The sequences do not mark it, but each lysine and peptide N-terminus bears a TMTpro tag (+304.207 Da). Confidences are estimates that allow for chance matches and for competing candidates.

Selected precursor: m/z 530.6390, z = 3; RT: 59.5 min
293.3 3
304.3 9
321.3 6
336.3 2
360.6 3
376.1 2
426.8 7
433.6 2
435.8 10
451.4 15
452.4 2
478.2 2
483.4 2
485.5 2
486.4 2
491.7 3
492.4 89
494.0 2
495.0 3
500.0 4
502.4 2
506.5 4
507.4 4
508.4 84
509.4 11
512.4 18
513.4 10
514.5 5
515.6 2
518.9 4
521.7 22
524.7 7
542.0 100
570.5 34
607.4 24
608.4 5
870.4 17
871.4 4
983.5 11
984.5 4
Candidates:
1. ADESYIVGK, 99%
PTMs: only the fixed ones
Elemental formula: C59[13C]14H118N12[15N]4O22
Theoretical neutral mass: 1588.8958 Da
Precursor error: -0.4 ppm
Share of listed intensity explained: 79%
Stretches of unproven order: A1-Y5
Peak annotations: 542.0 (b7++) | 492.4 (b6++) | 508.4 (y2+) | 570.5 (b8++) | 607.4 (y3+) | 870.4 (b5+) | 451.4 (y1+) | 509.4 (y2+ M+1) | 983.5 (b6+) | 435.8 (b5++) | 304.3 (y3++) | 426.8 (b5-H2O++) | 608.4 (y3+ M+1) | 871.4 (b5+ M+1) | 984.5 (b6+ M+1) | 452.4 (y1+ M+1)

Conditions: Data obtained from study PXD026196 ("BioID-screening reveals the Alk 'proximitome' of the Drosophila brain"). The sample analysed here came from Drosophila melanogaster. The sample: material: larval brain; extract: streptavidin pull-down of biotinylated proteins. The sample was digested using trypsin. Run on Orbitrap Fusion Lumos, fragmented with CID. Fragment masses are of low resolution, good to about 0.5 m/z.